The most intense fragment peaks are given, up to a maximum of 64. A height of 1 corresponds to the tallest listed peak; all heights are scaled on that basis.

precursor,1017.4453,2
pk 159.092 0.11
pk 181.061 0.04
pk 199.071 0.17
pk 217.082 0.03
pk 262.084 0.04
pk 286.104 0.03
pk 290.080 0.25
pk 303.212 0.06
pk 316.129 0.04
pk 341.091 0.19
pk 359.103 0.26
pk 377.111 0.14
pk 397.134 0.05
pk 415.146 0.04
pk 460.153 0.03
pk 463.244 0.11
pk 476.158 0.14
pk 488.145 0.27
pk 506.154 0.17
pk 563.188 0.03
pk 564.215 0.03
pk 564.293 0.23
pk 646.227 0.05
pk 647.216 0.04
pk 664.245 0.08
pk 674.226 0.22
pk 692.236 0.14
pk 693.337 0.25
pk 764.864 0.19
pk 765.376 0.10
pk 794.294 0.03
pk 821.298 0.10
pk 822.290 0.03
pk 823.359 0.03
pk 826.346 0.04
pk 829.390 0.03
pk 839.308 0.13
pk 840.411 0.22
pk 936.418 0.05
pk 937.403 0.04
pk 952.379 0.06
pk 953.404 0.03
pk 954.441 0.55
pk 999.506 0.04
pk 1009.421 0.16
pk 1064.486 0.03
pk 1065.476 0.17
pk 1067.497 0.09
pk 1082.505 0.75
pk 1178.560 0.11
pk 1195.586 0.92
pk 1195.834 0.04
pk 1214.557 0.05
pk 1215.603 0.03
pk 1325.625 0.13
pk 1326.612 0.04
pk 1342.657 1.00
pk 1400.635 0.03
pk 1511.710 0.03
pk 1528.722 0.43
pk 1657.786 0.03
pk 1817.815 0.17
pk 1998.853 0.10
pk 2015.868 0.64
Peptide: ESC(cam)EWFLQNFETC(cam)RK (99%)
Formula: C88H128N24O28S2
Calculated mass: 2032.8771 Da
Precursor error: -0.5 ppm
Share of listed intensity explained: 79%
Bond coverage: 12 of 14
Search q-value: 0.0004
Source protein: GDP-L-fucose synthase (NEMVEDRAFT_v1g124032, A7SMS4)
Precursor neutral mass: 2032.876 Da
Ion assignments: {"W immonium": 159.092, "b2-H2O": 199.071, "b2": 217.082, "internal-TC(cam)": 262.084, "internal-C(cam)E": 290.080, "y2": 303.212, "internal-EW": 316.129, "b3-H2O": 359.103, "b3": 377.111, "y3": 463.244, "internal-C(cam)EW": 476.158, "b4-H2O": 488.145, "b4": 506.154, "internal-SC(cam)EW": 563.188, "y4": 564.293, "b5-H2O": 674.226, "b5": 692.236, "y5": 693.337, "y11(2+)": 764.864, "b6-H2O": 821.298, "y12(2+)": 829.390, "b6": 839.308, "y6": 840.411, "y7-H2O": 936.418, "y7-NH3": 937.403, "b7": 952.379, "y7": 954.441, "y8-H2O": 1064.486, "y8-NH3": 1065.476, "y8": 1082.505, "y9-NH3": 1178.560, "y9": 1195.586, "y10-NH3": 1325.625, "y10": 1342.657, "y11-NH3": 1511.710, "y11": 1528.722, "y12": 1657.786, "y13": 1817.815}

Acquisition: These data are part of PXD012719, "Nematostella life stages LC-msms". The sample was prepared from Nematostella vectensis. Proteolysis: trypsin. Spectra from Q Exactive. The peak lists were processed by MaxQuant, which moves fragments of known charge to their 1+ m/z.